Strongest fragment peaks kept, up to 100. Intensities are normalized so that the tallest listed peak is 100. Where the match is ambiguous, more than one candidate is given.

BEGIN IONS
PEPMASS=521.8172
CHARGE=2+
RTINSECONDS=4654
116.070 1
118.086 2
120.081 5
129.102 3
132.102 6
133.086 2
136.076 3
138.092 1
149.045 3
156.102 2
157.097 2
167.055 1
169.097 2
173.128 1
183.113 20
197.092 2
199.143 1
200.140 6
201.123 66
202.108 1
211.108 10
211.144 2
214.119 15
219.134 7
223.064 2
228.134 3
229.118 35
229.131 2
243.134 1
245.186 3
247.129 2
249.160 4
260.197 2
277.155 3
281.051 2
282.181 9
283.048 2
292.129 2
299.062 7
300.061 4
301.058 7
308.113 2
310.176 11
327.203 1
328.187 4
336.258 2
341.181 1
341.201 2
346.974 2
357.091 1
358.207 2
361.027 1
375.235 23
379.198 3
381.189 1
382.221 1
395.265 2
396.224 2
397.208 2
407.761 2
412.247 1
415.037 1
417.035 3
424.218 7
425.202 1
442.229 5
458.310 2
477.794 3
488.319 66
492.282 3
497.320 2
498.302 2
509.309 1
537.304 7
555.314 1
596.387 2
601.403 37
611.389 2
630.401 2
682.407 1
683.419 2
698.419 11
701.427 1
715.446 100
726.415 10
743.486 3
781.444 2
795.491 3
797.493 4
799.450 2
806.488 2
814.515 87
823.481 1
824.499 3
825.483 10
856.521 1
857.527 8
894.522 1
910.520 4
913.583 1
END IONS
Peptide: EVVNILRSL
Confidence: firm, 99%
Chemical formula: C46H83N13O14
Precursor error: +1.5 ppm
Share of listed intensity explained: 72%
Bond coverage: 8 of 8
Protein: Mitochondrial sodium/calcium exchanger protein (SLC8B1, Q6J4K2)
Precursor neutral mass: 1041.620 Da
Ion assignments:
| m/z | ion |
|---|---|
| 132.10 | y1 |
| 219.13 | y2 |
| 375.24 | y3 |
| 488.32 | y4 |
| 601.40 | y5 |
| 715.45 | y6 |
| 814.52 | y7 |
| 407.76 | y7²⁺ |
| 913.58 | y8 |
| 229.12 | b2 |
| 328.19 | b3 |
| 442.23 | b4 |
| 555.31 | b5 |
| 824.50 | b7 |
| 358.21 | y3-NH3 |
| 698.42 | y6-NH3 |
| 797.49 | y7-NH3 |
| 211.11 | b2-H2O |
| 310.18 | b3-H2O |
| 424.22 | b4-H2O |
| 425.20 | b4-NH3 |
| 537.30 | b5-H2O |
| 806.49 | b7-H2O |
| 201.12 | a2 |
| 199.14 | int. VV |
| 200.14 | int. NI-CO |
| 214.12 | int. VN |
| 228.13 | int. NI |
| 327.20 | int. VNI |
| 497.32 | int. NILR |

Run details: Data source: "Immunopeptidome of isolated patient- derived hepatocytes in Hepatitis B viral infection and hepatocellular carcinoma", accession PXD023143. The sample derives from Homo sapiens. These are peptides measured without any protease digest. Measured on Orbitrap Fusion Lumos (HCD).